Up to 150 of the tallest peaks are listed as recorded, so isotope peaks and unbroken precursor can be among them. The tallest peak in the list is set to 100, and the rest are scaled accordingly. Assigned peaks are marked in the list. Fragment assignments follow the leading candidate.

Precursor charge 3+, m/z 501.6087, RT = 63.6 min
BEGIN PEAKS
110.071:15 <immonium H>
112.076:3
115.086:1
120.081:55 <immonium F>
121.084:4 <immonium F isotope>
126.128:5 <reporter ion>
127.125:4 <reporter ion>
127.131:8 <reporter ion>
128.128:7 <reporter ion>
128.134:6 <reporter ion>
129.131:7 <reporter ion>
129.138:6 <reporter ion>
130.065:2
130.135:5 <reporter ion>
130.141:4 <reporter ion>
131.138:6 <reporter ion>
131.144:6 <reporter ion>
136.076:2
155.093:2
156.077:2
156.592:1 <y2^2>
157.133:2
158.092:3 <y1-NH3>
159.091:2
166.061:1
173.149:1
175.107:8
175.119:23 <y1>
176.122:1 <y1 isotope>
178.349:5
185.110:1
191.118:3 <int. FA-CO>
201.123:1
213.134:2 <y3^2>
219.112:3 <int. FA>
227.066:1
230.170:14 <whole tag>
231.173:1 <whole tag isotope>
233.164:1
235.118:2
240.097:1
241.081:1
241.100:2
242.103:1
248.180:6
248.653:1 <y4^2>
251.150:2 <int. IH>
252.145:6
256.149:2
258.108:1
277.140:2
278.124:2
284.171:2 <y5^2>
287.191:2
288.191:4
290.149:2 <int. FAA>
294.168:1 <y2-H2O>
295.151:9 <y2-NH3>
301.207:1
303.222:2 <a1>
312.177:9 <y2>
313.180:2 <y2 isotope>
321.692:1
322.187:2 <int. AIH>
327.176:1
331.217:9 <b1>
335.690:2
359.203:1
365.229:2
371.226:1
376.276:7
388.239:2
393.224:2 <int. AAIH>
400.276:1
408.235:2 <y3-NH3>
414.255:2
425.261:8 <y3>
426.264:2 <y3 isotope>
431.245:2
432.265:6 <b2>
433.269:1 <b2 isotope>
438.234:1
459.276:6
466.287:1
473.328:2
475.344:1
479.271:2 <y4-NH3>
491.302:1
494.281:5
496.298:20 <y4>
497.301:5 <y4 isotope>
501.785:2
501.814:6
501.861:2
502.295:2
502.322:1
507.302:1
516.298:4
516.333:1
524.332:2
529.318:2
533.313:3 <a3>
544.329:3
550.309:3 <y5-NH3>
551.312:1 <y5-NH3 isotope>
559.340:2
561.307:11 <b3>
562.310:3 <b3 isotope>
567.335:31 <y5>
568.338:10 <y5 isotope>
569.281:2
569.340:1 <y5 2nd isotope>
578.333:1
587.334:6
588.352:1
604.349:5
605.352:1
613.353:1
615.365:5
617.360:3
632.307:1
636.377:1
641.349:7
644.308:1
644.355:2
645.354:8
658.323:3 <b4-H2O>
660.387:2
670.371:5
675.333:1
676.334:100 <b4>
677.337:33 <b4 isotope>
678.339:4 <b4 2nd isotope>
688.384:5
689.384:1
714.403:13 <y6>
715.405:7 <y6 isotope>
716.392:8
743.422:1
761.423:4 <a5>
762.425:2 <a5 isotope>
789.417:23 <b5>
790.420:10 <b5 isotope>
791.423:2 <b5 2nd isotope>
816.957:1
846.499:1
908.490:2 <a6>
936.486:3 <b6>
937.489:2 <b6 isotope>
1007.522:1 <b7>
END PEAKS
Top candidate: [TMT6plex]-TTEDLFAAIHR
Match probability: 0.99
PTMs: a TMT 6/10/11-plex tag on the N-terminus
Elemental formula: C64[13C]4H108N17[15N]O20
Calculated monoisotopic mass: 1501.8092 Da
Precursor mass error: -3.3 ppm
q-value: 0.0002
Order not shown by the fragments: none

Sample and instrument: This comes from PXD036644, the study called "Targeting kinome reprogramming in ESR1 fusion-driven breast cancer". Organisms in this study: Homo sapiens and Mus musculus. Sample details: material: patient-derived xenograft tumor; clinical group: ER-positive breast cancer; fraction: 04. Digestion of the proteins employed trypsin. The peptide ions were fragmented by HCD; the mass spectrometer was LTQ Orbitrap.